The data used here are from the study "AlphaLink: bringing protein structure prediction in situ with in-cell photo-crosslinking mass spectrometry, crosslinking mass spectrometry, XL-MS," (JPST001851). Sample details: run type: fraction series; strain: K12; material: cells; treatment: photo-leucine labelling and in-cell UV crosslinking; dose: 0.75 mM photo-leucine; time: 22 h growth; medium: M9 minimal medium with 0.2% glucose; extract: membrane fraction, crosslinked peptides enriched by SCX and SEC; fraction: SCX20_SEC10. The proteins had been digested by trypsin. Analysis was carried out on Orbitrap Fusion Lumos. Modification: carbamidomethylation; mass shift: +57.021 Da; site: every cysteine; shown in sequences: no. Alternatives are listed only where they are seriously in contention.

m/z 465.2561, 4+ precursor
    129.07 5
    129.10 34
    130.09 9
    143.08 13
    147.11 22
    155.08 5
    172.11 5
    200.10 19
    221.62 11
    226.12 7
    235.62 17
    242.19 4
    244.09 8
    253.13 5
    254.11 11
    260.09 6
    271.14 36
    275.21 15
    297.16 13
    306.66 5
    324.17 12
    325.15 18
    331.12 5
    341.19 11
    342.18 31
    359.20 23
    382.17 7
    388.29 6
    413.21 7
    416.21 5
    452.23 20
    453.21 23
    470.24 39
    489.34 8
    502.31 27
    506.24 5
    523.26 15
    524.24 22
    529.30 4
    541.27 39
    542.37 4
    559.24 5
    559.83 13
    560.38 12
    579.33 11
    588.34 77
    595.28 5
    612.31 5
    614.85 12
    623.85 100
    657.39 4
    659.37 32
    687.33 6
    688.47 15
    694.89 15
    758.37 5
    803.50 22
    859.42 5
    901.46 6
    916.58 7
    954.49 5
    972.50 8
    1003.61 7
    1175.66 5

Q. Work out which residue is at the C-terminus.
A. K = lysine.

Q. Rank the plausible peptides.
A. QAAAQAAAGDSLDKATLKK [firm, 99%]

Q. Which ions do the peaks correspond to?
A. int(AG) 129.07 | y1-H2O 129.10 | y1-NH3 130.09 | int(AA) 143.08 | y1 147.11 | a2 172.11 | b2 200.10 | int(LK) 242.19 | int(AGD) 244.09 | b3-H2O 253.13 | b3-NH3 254.11 | int(GDS) 260.09 | b3 271.14 | y2 275.21 | b4-H2O 324.17 | b4-NH3 325.15 | int(AGDS) 331.12 | b4 342.18 | y3 388.29 | int(DKAT) 416.21 | b5-H2O 452.23 | b5-NH3 453.21 | b5 470.24 | y4 489.34 | y9^2+ 502.31 | b6-H2O 523.26 | b6-NH3 524.24 | b6 541.27 | y5-H2O 542.37 | y10^2+ 559.83 | y5 560.38 | y11-H2O^2+ 579.33 | y11^2+ 588.34 | b7-NH3 595.28 | b7 612.31 | y12-H2O^2+ 614.85 | y12^2+ 623.85 | y13^2+ 659.37 | y6 688.47 | y14^2+ 694.89 | y7 803.50 | y8 916.58 | y9 1003.61 | y11 1175.66

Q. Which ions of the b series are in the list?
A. b2, b3, b4, b5, b6 and b7.

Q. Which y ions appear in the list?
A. y1, y2, y3, y4, y5, y6, y7, y8, y9, y10, y11, y12, y13 and y14.

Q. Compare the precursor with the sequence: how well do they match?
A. The theoretical m/z is 465.2562, which gives an error of -0.2 ppm.